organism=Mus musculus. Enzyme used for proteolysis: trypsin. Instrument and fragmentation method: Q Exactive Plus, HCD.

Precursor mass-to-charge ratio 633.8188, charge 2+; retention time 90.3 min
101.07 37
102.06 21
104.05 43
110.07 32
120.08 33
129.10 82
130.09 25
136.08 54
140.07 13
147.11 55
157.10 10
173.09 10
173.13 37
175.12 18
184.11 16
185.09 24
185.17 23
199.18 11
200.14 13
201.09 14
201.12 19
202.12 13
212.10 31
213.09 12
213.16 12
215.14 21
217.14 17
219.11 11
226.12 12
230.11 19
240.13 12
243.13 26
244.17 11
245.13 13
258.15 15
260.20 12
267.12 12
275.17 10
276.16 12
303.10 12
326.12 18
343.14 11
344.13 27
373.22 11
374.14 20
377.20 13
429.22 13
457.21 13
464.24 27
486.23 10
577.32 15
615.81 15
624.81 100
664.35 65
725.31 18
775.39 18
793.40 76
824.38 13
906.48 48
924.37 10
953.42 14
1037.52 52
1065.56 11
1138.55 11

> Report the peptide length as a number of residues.
Length: 11 residues.

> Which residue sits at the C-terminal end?
Lysine [K].

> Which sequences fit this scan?
QTMLESLSTEK
How sure: 99%

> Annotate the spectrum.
[(101.07, "a1"), (102.06, "immonium E"), (104.05, "immonium M"), (129.10, "y1-H2O"), (130.09, "y1-NH3"), (147.11, "y1"), (173.13, "int(SL-CO)"), (201.12, "int(SL)"), (202.12, "a2"), (212.10, "b2-H2O"), (213.09, "b2-NH3"), (215.14, "int(LE-CO)"), (230.11, "b2"), (243.13, "int(LE)"), (258.15, "y2-H2O"), (276.16, "y2"), (343.14, "b3-H2O"), (344.13, "b3-NH3"), (377.20, "y3"), (457.21, "b4-NH3"), (464.24, "y4"), (577.32, "y5"), (624.81, "p-H2O^2+"), (664.35, "y6"), (775.39, "y7-H2O"), (793.40, "y7"), (906.48, "y8"), (1037.52, "y9")]

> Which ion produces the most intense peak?
The peak at m/z 624.81 comes from p-H2O^2+, that is, the whole peptide after loss of water.

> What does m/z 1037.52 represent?
Identity of m/z 1037.52: y9 - the last 9 residues (MLESLSTEK), charge 1+.

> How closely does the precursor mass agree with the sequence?
m/z (calc) = 633.8159; error = +4.5 ppm.